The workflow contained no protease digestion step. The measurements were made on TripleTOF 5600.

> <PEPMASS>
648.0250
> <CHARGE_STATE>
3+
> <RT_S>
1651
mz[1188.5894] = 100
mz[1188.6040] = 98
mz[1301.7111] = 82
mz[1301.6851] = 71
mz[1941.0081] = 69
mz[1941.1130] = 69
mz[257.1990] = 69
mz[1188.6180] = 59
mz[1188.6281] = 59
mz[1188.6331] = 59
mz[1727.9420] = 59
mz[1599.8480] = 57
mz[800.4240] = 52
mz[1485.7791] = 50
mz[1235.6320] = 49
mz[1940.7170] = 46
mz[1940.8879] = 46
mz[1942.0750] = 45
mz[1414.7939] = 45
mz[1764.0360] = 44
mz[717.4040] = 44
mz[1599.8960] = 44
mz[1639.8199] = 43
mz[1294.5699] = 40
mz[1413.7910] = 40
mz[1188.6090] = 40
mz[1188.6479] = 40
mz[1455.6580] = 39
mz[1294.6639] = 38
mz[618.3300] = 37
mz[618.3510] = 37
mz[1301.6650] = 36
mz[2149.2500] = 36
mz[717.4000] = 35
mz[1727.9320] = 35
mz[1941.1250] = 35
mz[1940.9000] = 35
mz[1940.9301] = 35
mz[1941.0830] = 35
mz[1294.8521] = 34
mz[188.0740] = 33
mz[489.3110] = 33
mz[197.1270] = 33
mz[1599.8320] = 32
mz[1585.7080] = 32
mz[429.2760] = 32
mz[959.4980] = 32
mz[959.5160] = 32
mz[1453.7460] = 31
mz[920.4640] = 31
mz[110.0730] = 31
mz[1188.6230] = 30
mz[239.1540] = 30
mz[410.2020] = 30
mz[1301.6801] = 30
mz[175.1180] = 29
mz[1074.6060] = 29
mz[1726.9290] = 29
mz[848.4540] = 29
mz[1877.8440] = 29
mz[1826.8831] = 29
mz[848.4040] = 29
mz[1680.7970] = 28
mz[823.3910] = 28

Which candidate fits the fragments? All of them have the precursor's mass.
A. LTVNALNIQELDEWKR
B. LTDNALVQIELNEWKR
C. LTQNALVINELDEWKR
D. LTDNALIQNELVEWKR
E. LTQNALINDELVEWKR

E, i.e. LTQNALINDELVEWKR.

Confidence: secure, 99%
Annotation:
y(1) 175.12
y(4) 618.33
y(5) 717.40
y(7) 959.52
y(9) 1188.60
y(10) 1301.69
y(11) 1414.79
y(12) 1485.78
y(13) 1599.85
y(13) 2+ 800.42
y(14) 1727.93
b(13) 1453.75
b(14) 1639.82
b(2)-H2O 197.13